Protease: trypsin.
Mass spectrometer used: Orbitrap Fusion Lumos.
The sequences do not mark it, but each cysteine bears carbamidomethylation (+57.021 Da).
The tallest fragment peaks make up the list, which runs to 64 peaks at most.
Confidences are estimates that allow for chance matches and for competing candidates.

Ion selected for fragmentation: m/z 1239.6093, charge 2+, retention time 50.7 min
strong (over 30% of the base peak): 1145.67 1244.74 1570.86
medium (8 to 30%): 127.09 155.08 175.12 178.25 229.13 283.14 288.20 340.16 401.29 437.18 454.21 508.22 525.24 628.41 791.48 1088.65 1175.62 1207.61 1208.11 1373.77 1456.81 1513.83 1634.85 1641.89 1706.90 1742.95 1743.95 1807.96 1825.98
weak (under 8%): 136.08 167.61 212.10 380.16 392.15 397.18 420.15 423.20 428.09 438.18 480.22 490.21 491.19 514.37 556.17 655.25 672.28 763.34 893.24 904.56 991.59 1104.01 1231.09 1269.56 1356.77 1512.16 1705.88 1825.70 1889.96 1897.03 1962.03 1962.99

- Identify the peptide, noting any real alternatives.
  GPGQNAM[+15.9949]TAGGM[+15.9949]EVGPSLYNLLLR (very strong)

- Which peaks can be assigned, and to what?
  a2	127.09
immonium Y	136.08
b2	155.08
y1	175.12
b3	212.10
int(PGQ)	283.14
y2	288.20
b4	340.16
int(PGQN)	397.18
y3	401.29
b5-NH3	437.18
b5	454.21
b6-NH3	508.22
y4	514.37
b6	525.24
y5	628.41
b7-NH3	655.25
b7	672.28
y6	791.48
y7	904.56
y8	991.59
y9	1088.65
y10	1145.67
p-CH4SO 2+	1207.61
p-CH4SO 2+ 13C	1208.11
p-NH3 2+	1231.09
y11	1244.74
b14-CH4SO	1269.56
y12	1373.77
y13-CH4SO	1456.81
y14-CH4SO	1513.83
y15-CH4SO	1570.86
y15	1634.85
y16-CH4SO	1641.89
y16	1705.88
y17-CH4SO	1742.95
y17-CH4SO 13C	1743.95

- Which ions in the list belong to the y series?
  y1, y2, y3, y4, y5, y6, y7, y8, y9, y10, y11, y12, y15 and y16.